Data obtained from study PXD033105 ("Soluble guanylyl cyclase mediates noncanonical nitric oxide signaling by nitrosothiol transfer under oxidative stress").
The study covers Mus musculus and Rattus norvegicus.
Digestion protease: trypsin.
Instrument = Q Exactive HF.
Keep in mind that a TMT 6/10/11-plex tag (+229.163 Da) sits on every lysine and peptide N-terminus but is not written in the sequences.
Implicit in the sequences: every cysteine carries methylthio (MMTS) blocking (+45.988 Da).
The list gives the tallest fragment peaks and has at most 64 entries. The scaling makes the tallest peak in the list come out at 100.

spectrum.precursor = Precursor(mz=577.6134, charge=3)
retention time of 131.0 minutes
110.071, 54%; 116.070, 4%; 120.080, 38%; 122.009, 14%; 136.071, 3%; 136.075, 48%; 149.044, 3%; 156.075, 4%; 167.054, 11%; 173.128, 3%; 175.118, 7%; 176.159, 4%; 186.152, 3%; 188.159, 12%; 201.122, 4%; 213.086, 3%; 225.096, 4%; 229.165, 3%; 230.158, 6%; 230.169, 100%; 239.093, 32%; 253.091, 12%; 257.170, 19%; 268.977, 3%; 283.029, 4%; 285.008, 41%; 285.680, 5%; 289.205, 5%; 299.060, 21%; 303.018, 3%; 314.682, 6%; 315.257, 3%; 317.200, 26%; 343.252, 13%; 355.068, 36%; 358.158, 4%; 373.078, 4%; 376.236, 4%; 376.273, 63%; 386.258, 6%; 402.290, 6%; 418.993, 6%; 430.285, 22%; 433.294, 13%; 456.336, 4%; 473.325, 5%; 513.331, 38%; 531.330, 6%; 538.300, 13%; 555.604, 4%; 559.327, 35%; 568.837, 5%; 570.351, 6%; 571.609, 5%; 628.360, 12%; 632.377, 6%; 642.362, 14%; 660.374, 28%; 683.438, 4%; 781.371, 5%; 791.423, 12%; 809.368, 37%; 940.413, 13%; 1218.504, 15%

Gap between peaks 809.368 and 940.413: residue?
A residue mass of 131.040, that of methionine (M), matches the observed gap of 131.045.

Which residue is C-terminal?
It is lysine (K).

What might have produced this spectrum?
SLETCMYDHK - 99%

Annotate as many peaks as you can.
ion	m/z
tag ion	230.169
y_1	376.273
immonium H	110.071
immonium Y	136.075
y_2	513.331
b_5	809.368
b_3	559.327
b_4	660.374
b_1	317.200
b_2	430.285
y_2 2+	257.170
b_8	1218.504
b_4-H2O	642.362
b_6	940.413
y_4	791.423
y_3	628.360
internal DH	253.091
y_3 2+	314.682
a_3	531.330
a_2	402.290
a_4	632.377
parent-H2O 3+	571.609
a_1	289.205
a_5	781.371
internal DH-CO	225.096

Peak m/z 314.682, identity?
The ion y_3 2+ accounts for m/z 314.682: the last 3 residues (DHK), charge 2+.

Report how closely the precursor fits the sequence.
-3.4 ppm, based on a calculated m/z of 577.6154.

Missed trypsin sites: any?
No missed cleavages.